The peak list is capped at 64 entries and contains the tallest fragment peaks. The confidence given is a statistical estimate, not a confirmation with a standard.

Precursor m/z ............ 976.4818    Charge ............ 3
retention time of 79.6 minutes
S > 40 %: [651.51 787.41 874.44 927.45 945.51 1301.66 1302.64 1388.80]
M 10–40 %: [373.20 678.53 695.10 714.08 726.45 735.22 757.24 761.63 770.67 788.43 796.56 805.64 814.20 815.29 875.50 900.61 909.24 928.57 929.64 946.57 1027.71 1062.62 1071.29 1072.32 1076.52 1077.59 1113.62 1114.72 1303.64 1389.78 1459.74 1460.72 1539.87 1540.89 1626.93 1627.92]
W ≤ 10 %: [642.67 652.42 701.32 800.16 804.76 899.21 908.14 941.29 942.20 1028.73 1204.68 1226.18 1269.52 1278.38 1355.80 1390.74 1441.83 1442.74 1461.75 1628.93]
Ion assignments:
1301.66,y(12)
927.45,b(8)
874.44,y(8)
1302.64,y(12)+i
651.51,y(12)(2+)
945.51,y(9)
787.41,y(7)
1388.80,y(13)
814.20,b(14)(2+)
928.57,b(8)+i
1389.78,y(13)+i
1076.52,y(10)
1459.74,y(14)
1460.72,y(14)+i
735.22,b(12)(2+)
1627.92,b(14)+i
788.43,y(7)+i
1626.93,b(14)
695.10,y(13)(2+)
678.53,b(11)(2+)
1113.62,b(9)
1077.59,y(10)+i
1027.71,b(18)(2+)
1071.29,b(19)(2+)
875.50,y(8)+i
1539.87,b(13)
946.57,y(9)+i
761.63,b(13)-18(2+)
770.67,b(13)(2+)
373.20,y(3)
1114.72,b(9)+i
1540.89,b(13)+i
1278.38,b(23)(2+)
701.32,b(6)
1355.80,b(11)
908.14,y(17)(2+)
1204.68,y(11)
1442.74,y(14)-17
Sequence: TEREGQLIWNQLASPQMASPETSPEK - 99%
Modifications: none; Monoisotopic mass: 2926.4131 Da; Error: +3.6 ppm; Bonds covered: 13 of 25; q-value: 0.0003; Source protein: PB1 domain-containing protein (mhp683, Q5ZZM4); Location: 877-902; Neutral mass: 2926.424 Da; Residues whose order the peaks leave open: T1-Q6, N10-Q11, P20-S23, P24-K26

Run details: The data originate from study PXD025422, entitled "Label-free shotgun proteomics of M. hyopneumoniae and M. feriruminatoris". Organisms in this study: Mesomycoplasma hyopneumoniae 232 and Mycoplasma feriruminatoris. Recorded for this sample: strain: 232; material: cells; medium: Hayflick medium without glucose with 0.5% sodium pyruvate; time: 48 h growth. Cleavage enzyme: trypsin. Fragmentation: CID; instrument: LTQ Orbitrap Velos. Fragment tolerance: 0.5 m/z.